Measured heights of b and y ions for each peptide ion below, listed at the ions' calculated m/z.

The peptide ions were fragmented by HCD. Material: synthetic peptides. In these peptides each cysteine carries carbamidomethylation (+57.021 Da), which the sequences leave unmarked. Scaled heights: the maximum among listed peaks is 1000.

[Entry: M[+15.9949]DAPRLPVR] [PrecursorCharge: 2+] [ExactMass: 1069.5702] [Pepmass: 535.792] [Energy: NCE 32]
ProductMz,Int.,label
175.119,280,y1
263.070,60,b2
334.107,40,b3
369.243,40,y6 2+
371.240,40,y3
404.761,1000,y7 2+
462.275,20,y8 2+
484.324,30,y4
700.345,10,b6
896.466,50,b8

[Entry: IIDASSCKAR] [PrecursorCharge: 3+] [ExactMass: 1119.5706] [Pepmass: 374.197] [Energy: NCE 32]
ProductMz,Int.,label
175.119,600,y1
227.175,60,b2
246.156,280,y2
267.644,140,y4 2+
311.160,330,y5 2+
342.202,10,b3
354.677,580,y6 2+
374.251,360,y3
390.195,400,y7 2+
447.709,500,y8 2+
534.282,470,y4
621.314,770,y5
708.346,1000,y6
779.383,420,y7
894.410,430,y8

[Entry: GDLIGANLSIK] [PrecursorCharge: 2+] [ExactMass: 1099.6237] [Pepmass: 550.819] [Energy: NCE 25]
ProductMz,Int.,label
147.113,20,y1
173.056,10,b2
260.197,10,y2
286.140,440,b3
347.229,30,y3
399.224,90,b4
408.253,60,y8 2+
456.245,10,b5
460.313,10,y4
464.795,40,y9 2+
574.356,40,y5
645.393,80,y6
702.414,1000,y7
815.499,240,y8
928.583,10,y9

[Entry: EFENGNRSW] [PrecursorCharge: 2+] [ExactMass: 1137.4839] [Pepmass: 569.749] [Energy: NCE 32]
ProductMz,Int.,label
205.097,232,y1
277.118,222,b2
292.129,141,y2
406.161,30,b3
448.230,131,y3
505.228,20,y8 2+
562.273,151,y4
619.295,737,y5
733.338,1000,y6
847.369,40,b7
862.380,889,y7
934.401,40,b8
1009.449,61,y8

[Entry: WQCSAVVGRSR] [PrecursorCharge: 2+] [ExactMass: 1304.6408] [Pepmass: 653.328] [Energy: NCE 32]
ProductMz,Int.,label
175.119,487,y1
262.151,243,y2
315.145,878,b2
416.243,162,y8 2+
475.176,230,b3
475.274,351,y4
496.259,541,y9 2+
560.288,1000,y10 2+
574.342,284,y5
673.410,270,y6
744.448,257,y7
831.480,406,y8
991.510,1000,y9
1044.504,257,b9
1119.569,108,y10
1131.536,189,b10

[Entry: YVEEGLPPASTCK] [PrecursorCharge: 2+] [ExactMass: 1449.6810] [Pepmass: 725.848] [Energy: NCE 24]
ProductMz,Int.,label
263.139,130,b2
380.687,30,y7 2+
392.182,80,b3
408.191,10,y3
495.223,30,y4
521.224,50,b4
578.246,60,b5
594.782,30,y11 2+
691.330,200,b6
760.366,1000,y7
873.450,60,y8
930.471,170,y9
1059.514,100,y10
1188.557,150,y11